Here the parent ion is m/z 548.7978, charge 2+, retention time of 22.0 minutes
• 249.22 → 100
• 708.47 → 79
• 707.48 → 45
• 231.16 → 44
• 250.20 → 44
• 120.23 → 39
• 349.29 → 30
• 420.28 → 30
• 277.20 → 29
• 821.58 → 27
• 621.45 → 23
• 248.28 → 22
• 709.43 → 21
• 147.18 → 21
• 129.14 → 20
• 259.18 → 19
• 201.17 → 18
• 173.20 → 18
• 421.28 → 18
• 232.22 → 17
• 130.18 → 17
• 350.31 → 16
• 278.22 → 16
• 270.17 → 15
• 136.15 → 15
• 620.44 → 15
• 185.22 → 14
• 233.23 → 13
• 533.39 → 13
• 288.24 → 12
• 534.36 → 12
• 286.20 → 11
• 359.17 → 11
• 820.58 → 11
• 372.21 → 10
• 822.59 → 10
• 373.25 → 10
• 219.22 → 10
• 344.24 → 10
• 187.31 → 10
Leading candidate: EFISSIATTK
Confidence: 99%
Modifications: none; Chemical formula: C49H81N11O17; Calculated monoisotopic mass: 1095.5812 Da; Precursor mass error: -0.1 ppm; Explained intensity: 49%; Bonds covered: 8 of 9; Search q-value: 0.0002; Precursor neutral mass: 1095.581 Da; Residues whose order the peaks leave open: E1-F2
Annotated peaks: {"147.18": "y1", "248.28": "y2", "349.29": "y3", "420.28": "y4", "533.39": "y5", "620.44": "y6", "707.48": "y7", "820.58": "y8", "277.20": "b2", "129.14": "y1-H2O", "231.16": "y2-NH3", "259.18": "b2-H2O", "372.21": "b3-H2O", "249.22": "a2", "120.23": "immonium F"}

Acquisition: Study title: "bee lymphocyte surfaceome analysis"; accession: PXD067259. Biological source: Apis mellifera. Hemolymph hemocytes pelleted, washed with EDTA-DPBS or EDTA-ABC, cell-surface shaving with trypsin 1 h at 37°C, supernatant further digested 16 h, Omix tip cleanup; nano LC (uPAC column) on Orbitrap Exploris 240, 60 min DDA shotgun. Experimental condition: material: hemocytes; extract: cell-surface tryptic shaving peptides. enzyme=trypsin. The measurements used Orbitrap Exploris 240 as the mass spectrometer and HCD for fragmentation. Fragment tolerance: 0.5 m/z.